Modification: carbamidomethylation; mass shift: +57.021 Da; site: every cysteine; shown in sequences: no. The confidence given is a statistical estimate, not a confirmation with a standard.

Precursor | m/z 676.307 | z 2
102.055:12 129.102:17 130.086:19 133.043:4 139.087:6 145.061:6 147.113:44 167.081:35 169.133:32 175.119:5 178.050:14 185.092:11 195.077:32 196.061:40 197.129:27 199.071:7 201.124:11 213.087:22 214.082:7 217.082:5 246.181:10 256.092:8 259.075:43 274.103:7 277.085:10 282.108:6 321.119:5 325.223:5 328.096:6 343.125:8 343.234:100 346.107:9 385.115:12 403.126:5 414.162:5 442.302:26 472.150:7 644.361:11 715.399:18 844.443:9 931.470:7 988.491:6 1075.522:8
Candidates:
* EM[+15.9949]SGSEASDVPVK 99%
Modifications: oxidation on M2; Chemical formula: C54H90N14O24S; Monoisotopic mass: 1350.5973 Da; Matched intensity: 69%; Backbone bonds with an ion: 10 of 12; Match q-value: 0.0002; Observed mass: 1350.599 Da
Annotation: 343.234 is y3, 147.113 is y1, 259.075 is b2-18, 169.133 is int(VP-28), 197.129 is int(VP), 442.302 is y4, 213.087 is b2-64, 130.086 is y1-17, 715.399 is y7, 129.102 is y1-18, 102.055 is a1, 644.361 is y6, 277.085 is b2, 246.181 is y2, 346.107 is b3-18, 844.443 is y8, 1075.522 is y11, 256.092 is int(GSE-18), 931.470 is y9, 274.103 is int(GSE), 199.071 is int(SE-18), 145.061 is int(SG), 988.491 is y10, 325.223 is y3-18, 217.082 is int(SE), 403.126 is b4-18

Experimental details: The specimen is from Rattus norvegicus. The protein sample was treated with trypsin for digestion.